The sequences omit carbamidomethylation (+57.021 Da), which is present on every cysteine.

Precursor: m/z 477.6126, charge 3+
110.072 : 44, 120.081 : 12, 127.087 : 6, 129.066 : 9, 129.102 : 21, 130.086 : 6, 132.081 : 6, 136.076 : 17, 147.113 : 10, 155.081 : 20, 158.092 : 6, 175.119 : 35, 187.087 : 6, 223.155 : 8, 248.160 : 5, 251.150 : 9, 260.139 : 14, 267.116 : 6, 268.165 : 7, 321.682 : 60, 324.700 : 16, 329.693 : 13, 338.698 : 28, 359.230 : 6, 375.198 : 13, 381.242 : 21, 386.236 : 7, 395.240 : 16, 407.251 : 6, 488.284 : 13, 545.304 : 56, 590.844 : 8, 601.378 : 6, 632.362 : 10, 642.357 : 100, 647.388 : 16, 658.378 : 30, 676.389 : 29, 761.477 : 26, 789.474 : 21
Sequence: HLRPATLPGLAER - very high, 99%
Mods: none
Monoisotopic mass: 1429.8154 Da
Bonds covered: 9 of 12
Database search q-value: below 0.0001
Source protein: Aminotransferase, classes I and II (MXAN_3751, Q1D5Z0)
Protein's organism: Myxococcus xanthus
Neutral mass: 1429.816 Da
Order not fixed by the main ion series: P4-T6, A11-E12
Peaks accounted for:
110.072 : 44 [immonium H], 120.081 : 12 [?], 127.087 : 6 [int PG-28], 129.066 : 9 [?], 129.102 : 21 [?], 130.086 : 6 [?], 132.081 : 6 [?], 136.076 : 17 [?], 147.113 : 10 [?], 155.081 : 20 [int PG], 158.092 : 6 [y(1)-17], 175.119 : 35 [y(1)], 187.087 : 6 [?], 223.155 : 8 [a(2)], 248.160 : 5 [?], 251.150 : 9 [b(2)], 260.139 : 14 [?], 267.116 : 6 [?], 268.165 : 7 [int LPG], 321.682 : 60 [y(6)^2+], 324.700 : 16 [?], 329.693 : 13 [b(6)-18^2+], 338.698 : 28 [b(6)^2+], 359.230 : 6 [?], 375.198 : 13 [y(3)], 381.242 : 21 [?], 386.236 : 7 [b(7)-18^2+], 395.240 : 16 [b(7)^2+], 407.251 : 6 [b(3)], 488.284 : 13 [y(4)], 545.304 : 56 [y(5)], 590.844 : 8 [y(11)^2+], 601.378 : 6 [?], 632.362 : 10 [?], 642.357 : 100 [y(6)], 647.388 : 16 [y(12)^2+], 658.378 : 30 [b(6)-18], 676.389 : 29 [b(6)], 761.477 : 26 [a(7)], 789.474 : 21 [b(7)]

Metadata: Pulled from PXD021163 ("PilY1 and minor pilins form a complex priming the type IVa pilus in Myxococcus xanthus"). Species: Myxococcus xanthus DK 1622. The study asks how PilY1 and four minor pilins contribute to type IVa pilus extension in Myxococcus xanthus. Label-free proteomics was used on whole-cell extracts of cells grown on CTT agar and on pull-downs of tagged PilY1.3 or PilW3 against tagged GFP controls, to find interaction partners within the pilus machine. Experimental condition: strain: DK1622 derivative. Protease for the digest: trypsin. MS/MS acquired on Q Exactive.